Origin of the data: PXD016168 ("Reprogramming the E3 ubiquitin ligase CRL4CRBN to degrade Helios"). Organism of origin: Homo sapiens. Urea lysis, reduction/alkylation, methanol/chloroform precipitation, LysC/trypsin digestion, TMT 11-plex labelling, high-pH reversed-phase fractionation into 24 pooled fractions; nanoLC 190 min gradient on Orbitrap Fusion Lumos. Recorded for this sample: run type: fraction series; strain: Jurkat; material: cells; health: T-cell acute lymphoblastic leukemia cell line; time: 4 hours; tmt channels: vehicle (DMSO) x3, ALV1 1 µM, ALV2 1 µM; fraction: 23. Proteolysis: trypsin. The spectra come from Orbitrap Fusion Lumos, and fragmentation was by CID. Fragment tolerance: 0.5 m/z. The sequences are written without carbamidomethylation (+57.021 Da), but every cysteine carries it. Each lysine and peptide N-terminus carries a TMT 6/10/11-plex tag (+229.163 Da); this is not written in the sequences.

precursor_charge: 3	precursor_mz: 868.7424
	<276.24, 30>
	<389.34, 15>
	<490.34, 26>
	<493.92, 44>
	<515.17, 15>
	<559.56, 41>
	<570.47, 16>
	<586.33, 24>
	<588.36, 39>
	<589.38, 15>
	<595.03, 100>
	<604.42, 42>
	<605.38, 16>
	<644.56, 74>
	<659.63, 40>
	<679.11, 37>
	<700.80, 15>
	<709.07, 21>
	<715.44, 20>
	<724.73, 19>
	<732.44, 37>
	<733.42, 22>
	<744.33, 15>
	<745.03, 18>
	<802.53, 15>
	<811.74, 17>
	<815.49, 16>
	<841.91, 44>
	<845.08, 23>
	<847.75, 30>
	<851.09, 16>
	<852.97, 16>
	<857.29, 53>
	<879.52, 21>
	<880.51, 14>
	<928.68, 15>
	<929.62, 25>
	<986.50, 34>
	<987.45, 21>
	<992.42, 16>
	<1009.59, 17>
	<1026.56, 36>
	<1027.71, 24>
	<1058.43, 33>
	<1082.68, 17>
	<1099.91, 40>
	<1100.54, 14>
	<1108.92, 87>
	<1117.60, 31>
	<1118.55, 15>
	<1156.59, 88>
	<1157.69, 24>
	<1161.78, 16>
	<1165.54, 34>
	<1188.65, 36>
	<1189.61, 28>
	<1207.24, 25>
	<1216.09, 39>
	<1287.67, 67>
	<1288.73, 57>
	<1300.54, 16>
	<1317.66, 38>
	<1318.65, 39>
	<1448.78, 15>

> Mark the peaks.
mz,ion
276.24,y2 +TR
389.34,y3 +L
490.34,y4 +T
604.42,y5 +N
732.44,y6 +Q
879.52,y7 +M(ox)
1026.56,y8 +F
1317.66,y10 +CM
659.63,y10^2+
709.07,y11^2+ +V
744.33,y12^2+ +A
588.36,b4
929.62,b7 +PED
986.50,b8 +G
1117.60,b9 +M
1188.65,b10 +A
595.03,b10^2+
1287.67,b11 +V
644.56,b11^2+
724.73,b12^2+ +C
1058.43,b17^2+
1108.92,b18^2+ +T
570.47,b4-H2O or y9-H2O^2+
715.44,y6-NH3 or b12-H2O^2+
589.38,b4 13C
605.38,y5 13C
733.42,y6 13C
880.51,y7 13C
987.45,b8 13C
1027.71,y8 13C
1118.55,b9 13C
1189.61,b10 13C
1288.73,b11 13C
1318.65,y10 13C

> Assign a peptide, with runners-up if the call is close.
SLGTPEDGMAVCMFM(ox)QNTLTR - 0.95

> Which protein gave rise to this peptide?
Ethylmalonyl-CoA decarboxylase (ECHDC1, Q9NTX5), residues 122 to 142.